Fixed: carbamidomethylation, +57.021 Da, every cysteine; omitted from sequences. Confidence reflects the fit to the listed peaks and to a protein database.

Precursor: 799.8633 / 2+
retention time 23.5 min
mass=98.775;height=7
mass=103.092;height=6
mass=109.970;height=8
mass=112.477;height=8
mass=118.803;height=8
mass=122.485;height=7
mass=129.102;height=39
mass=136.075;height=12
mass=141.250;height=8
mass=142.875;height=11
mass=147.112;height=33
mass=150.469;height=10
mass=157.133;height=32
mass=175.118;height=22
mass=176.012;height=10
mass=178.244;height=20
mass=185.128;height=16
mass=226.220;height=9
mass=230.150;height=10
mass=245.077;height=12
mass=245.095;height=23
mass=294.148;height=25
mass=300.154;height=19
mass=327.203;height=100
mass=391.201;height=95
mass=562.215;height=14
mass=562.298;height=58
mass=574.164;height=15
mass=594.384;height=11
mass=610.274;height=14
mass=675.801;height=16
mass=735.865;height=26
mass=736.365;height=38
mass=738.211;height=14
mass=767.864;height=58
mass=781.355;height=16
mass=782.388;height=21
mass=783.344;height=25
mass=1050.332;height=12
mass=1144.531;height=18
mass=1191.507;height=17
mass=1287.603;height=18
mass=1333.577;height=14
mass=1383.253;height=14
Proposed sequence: ALDM[Oxidation]DKQNFEPM[Oxidation]K (99%)
Modifications: oxidation on M4 and oxidation on M12; Elemental formula: C67H107N17O24S2; Error: +0.3 ppm; Cleavages seen: 7 of 12; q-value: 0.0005
Peak identities:
y(1)-H2O	129.102
y(1)	147.112
a(2)	157.133
b(2)	185.128
y(2)-CH4SO	230.150
y(2)	294.148
b(3)	300.154
y(3)-CH4SO	327.203
y(3)	391.201
b(5)	562.215
precursor-CH4SO^2	767.864
y(6)	781.355
b(10)-CH4SO	1144.531
b(10)-NH3	1191.507

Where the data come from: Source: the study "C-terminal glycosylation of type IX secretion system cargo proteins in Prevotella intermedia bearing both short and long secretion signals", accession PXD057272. Species sampled: Prevotella intermedia ATCC 25611 = DSM 20706. Conditions of this sample: strain: ATCC 25611; medium: brain-heart infusion and tryptic soy broth with hemin, vitamin K and cysteine; time: 24 h growth. The protease used was trypsin. The mass spectrometer was Orbitrap Fusion Lumos.